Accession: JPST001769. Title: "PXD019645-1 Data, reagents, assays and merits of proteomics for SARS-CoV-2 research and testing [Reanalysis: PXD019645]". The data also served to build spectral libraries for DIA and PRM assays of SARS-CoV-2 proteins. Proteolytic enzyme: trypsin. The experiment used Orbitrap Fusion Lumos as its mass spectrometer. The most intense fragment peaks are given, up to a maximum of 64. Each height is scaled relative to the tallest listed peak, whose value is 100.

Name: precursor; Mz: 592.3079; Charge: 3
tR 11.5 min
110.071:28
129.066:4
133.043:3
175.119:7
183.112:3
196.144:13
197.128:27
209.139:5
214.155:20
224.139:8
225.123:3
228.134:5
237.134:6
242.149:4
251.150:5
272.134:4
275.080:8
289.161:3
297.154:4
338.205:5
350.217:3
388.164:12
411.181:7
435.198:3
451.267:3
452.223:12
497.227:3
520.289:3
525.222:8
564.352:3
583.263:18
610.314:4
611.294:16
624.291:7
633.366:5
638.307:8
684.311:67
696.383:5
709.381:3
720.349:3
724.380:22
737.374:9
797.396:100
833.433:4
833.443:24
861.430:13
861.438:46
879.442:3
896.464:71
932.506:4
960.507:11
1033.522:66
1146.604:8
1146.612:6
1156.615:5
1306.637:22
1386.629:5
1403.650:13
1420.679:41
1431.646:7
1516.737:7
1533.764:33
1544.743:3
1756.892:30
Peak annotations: 110.071 Imm-H | 133.043 Imm-C(cam) | 175.119 y1 | 209.139 int HV-CO | 214.155 a2 | 224.139 b2-H2O | 225.123 b2-NH3 | 228.134 int LN | 237.134 int HV | 242.149 b2 | 251.150 int LH | 272.134 y2-NH3 | 275.080 int NC[Carbamidomethyl] | 289.161 y2 | 338.205 b3-NH3 | 350.217 int LHV | 388.164 int LNC[Carbamidomethyl] | 411.181 int C[Carbamidomethyl]LH | 435.198 y3-NH3 | 451.267 b4-H2O | 452.223 y3 | 525.222 int NC[Carbamidomethyl]LH | 583.263 y4 | 611.294 b5-H2O | 684.311 y5 | 724.380 b6-H2O | 797.396 y6 | 861.438 b7-H2O | 879.442 b7 | 896.464 y7 | 960.507 b8-H2O | 1033.522 y8 | 1146.612 y9 | 1306.637 y10 | 1403.650 y11-NH3 | 1420.679 y11 | 1516.737 y12-NH3 | 1533.764 y12
Possible sequences:
1. QLLNC[Carbamidomethyl]LHVITMYNR (almost certain)
Formula: C77H127N23O21S2; Calculated monoisotopic mass: 1773.9018 Da; Intensity explained: 77%; Bonds covered: 12 of 13; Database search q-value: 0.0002; Observed mass: 1773.902 Da; Stretches of unproven order: Q1-L2